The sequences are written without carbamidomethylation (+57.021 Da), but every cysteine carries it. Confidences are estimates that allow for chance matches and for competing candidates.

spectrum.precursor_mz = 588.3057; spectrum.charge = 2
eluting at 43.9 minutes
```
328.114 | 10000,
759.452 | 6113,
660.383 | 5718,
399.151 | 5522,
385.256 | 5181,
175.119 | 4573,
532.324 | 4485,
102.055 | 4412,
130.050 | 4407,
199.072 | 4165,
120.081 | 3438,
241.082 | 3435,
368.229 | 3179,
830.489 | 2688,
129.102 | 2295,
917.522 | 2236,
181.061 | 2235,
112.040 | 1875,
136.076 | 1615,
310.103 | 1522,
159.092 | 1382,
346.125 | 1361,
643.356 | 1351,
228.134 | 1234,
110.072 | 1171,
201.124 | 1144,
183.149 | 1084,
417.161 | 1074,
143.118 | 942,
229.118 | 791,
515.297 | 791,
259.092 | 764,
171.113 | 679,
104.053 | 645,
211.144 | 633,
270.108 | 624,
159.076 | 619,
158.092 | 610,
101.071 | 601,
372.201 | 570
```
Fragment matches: y1 +R = 175.119, y3 +PL = 385.256, y4 +F = 532.324, y5 +Q = 660.383, y6 +V = 759.452, y7 +A = 830.489, y8 +S = 917.522, b1 +(ac)-S = 130.050, b2 +E = 259.092, b3 +S = 346.125, b4 +A = 417.161, y1-NH3 = 158.092, y3-NH3 = 368.229, y4-NH3 = 515.297, y5-NH3 = 643.356, b2-H2O = 241.082, b3-H2O = 328.114, b4-H2O = 399.151, a1 = 102.055, internal-AV-CO = 143.118, internal-SA = 159.076, internal-AV = 171.113, internal-PL-CO = 183.149, internal-PL = 211.144, internal-VQ = 228.134, Imm-Q = 101.071, Imm-F = 120.081
Suggested sequence: (ac)-SESAVQFPLR
Chance of being right: 99%
Not ruled out: none in contention
Mods: acetylation on the N-terminus
Formula: C52H82N14O17
Error: -1.2 ppm
Matched intensity: 79%
Measured neutral mass: 1174.597 Da

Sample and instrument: The sample analysed here came from Macrostomum lignano. The digesting enzyme was trypsin. Measured on Q Exactive (HCD).